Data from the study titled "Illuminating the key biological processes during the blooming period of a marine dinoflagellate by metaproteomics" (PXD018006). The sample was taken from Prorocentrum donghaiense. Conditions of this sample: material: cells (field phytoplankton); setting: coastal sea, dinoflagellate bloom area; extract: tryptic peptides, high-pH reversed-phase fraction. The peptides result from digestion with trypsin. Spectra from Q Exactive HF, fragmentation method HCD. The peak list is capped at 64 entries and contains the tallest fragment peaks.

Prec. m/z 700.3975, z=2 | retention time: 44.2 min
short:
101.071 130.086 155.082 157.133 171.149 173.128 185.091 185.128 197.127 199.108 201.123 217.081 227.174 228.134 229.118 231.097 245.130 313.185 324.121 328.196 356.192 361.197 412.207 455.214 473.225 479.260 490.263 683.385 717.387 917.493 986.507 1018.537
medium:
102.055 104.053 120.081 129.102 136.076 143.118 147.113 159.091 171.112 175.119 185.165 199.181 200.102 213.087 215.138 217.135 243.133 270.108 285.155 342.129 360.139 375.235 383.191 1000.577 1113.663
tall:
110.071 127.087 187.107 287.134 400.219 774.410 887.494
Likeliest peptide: (carb)-DKLILGNIDSLR
Assignment confidence: 50%
Could also be: DK(carb)LILGNIDSLR (40%)
What each peak is (best match): y(7) (774.41); y(8) (887.49); b(2) (287.13); b(3) (400.22); b(2)-17 (270.11); y(9) (1000.58); y(1) (175.12); b(3)-17 (383.19); y(10) (1113.66); y(3) (375.24); int LGN (285.16); y(4) (490.26); y(6) (717.39)